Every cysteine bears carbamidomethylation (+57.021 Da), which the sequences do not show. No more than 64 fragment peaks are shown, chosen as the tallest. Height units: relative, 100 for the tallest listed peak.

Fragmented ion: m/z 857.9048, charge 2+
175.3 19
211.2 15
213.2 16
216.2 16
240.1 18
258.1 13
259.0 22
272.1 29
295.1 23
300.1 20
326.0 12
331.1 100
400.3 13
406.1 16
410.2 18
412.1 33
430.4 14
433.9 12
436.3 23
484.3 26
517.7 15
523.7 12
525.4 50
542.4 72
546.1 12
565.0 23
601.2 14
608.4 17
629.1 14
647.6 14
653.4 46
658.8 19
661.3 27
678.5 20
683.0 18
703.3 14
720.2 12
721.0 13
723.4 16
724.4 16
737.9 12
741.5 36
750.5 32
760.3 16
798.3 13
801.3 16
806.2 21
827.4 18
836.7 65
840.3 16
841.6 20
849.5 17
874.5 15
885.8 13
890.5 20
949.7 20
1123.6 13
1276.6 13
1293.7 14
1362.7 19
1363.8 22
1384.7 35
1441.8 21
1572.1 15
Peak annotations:
331.1: y3 +PSK
661.3: y6 +GCI
760.3: y7 +V
874.5: y8 +N
653.4: y12 2+
1362.7: y13 +G
750.5: y14 2+ +H
216.2: b2 +(carb)-AT
410.2: b4 +HG
841.6: b8
1384.7: b13
741.5: b14 2+ or y14-H2O 2+
Call: (carb)-ATHGGTCLNVGCIPSK, probability 70%
Precursor neutral mass: 1713.795 Da

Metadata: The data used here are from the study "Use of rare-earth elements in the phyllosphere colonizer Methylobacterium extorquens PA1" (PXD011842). Sample species: Methylorubrum extorquens PA1. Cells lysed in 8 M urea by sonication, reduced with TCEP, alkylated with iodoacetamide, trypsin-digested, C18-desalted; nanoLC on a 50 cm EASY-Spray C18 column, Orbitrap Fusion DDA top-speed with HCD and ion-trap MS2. The sample: strain: PA1; material: bacterial cells; setting: in planta (Arabidopsis thaliana phyllosphere). Peptides were produced with trypsin as the protease. Fragmentation: HCD; instrument: Orbitrap Fusion. Fragment masses are of low resolution, good to about 0.5 m/z.